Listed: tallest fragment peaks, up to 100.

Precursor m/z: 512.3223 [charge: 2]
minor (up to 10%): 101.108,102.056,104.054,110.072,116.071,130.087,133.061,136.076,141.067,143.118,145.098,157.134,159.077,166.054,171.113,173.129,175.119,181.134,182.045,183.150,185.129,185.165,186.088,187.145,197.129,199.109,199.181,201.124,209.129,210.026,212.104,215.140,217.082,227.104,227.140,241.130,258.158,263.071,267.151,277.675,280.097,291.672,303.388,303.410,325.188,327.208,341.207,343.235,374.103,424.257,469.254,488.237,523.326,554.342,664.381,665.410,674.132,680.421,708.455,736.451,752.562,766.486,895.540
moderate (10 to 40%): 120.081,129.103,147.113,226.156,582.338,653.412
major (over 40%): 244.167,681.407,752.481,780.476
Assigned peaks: [(147.113, "y1 +K"), (244.167, "y2 +P"), (343.235, "y3 +V"), (766.486, "y7"), (258.158, "b2 +TR"), (469.254, "b4 +PN"), (582.338, "b5 +I"), (291.672, "b5++"), (681.407, "b6 +V"), (341.207, "b6++"), (780.476, "b7 +V"), (129.103, "y1-H2O"), (130.087, "y1-NH3"), (226.156, "y2-H2O"), (227.140, "y2-NH3"), (241.130, "b2-NH3"), (664.381, "b6-NH3"), (554.342, "a5"), (653.412, "a6"), (752.481, "a7"), (197.129, "int(VP)"), (212.104, "int(PN)"), (325.188, "int(PNI)"), (424.257, "int(PNIV)"), (523.326, "int(PNIVV)"), (101.108, "Imm-K")]
Candidates:
1. TRPNIVVPK [very high]
PTMs: none | Elemental formula: C46H82N14O12 | Error: +6.2 ppm | Backbone bonds with an ion: 6 of 8 | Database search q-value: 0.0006 | Source protein: Sphingosine-1-phosphate lyase (Sply, Q9V7Y2) | Protein positions: 220-228 | Species: Drosophila melanogaster | Precursor neutral mass: 1022.630 Da

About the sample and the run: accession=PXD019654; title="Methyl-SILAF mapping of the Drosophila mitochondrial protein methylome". Sample species: Drosophila melanogaster. Proteolytic enzyme: trypsin. Acquired with HCD fragmentation.